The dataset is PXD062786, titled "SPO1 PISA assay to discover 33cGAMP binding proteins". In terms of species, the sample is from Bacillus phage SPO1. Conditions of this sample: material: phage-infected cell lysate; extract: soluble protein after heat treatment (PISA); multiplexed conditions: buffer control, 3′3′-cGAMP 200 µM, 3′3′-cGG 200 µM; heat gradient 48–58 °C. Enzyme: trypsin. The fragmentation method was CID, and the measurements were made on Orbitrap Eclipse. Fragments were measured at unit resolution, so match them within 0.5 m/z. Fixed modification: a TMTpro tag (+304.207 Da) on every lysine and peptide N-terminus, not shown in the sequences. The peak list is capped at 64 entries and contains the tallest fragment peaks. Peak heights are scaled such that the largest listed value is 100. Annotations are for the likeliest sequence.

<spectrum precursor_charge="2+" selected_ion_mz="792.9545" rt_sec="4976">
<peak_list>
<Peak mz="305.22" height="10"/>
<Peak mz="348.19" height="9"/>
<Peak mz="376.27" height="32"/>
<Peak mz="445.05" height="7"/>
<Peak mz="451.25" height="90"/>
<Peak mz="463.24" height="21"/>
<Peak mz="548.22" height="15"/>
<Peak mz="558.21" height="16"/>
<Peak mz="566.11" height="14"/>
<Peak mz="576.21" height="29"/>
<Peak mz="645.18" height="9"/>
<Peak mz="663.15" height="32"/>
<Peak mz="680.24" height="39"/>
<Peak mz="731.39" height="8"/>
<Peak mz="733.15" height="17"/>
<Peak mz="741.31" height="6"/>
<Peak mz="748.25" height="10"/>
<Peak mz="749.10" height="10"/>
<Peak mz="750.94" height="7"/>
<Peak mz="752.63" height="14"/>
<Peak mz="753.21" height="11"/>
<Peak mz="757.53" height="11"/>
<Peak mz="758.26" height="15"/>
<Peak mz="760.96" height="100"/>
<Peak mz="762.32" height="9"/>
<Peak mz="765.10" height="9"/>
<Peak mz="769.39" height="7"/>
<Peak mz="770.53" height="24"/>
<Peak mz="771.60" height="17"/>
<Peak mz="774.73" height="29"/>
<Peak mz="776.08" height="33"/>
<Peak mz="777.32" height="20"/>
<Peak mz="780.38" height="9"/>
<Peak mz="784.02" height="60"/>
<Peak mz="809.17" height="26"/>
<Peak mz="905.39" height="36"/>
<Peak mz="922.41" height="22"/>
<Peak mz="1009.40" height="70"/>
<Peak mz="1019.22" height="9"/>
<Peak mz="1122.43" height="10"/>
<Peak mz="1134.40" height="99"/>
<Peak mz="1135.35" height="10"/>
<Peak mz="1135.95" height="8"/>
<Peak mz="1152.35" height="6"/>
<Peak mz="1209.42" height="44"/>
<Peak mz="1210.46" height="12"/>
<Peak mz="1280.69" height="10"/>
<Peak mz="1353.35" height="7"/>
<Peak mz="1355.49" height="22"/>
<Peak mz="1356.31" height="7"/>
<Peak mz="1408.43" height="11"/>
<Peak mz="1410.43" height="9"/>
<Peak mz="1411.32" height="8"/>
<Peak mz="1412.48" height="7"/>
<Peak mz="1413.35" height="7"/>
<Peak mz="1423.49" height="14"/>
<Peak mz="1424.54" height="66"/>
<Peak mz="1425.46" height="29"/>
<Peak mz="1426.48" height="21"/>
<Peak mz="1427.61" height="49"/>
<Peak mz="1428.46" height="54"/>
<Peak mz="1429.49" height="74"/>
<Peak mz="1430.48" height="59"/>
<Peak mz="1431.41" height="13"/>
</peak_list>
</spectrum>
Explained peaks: [(348.19, "a1+"), (376.27, "b1+"), (445.05, "b2-H2O+"), (451.25, "y1+"), (463.24, "b2+"), (548.22, "a3+ or y2-H2O+"), (558.21, "b3-H2O+"), (566.11, "y2+"), (576.21, "b3+"), (645.18, "b4-H2O+"), (663.15, "b4+"), (680.24, "y3+"), (758.26, "b5-H2O+"), (784.02, "prec-H2O++"), (809.17, "y4+"), (905.39, "b6+"), (922.41, "y5+"), (1009.40, "y6+"), (1122.43, "y7+"), (1134.40, "b8+"), (1135.35, "b8+ 13C"), (1209.42, "y8+"), (1210.46, "y8+ 13C")]
What it could be:
#1 ASISIENDK: high
Mass error: -4.5 ppm; Cleavages seen: 8 of 8; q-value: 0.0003; Precursor neutral mass: 1583.894 Da; Residues whose order the peaks leave open: none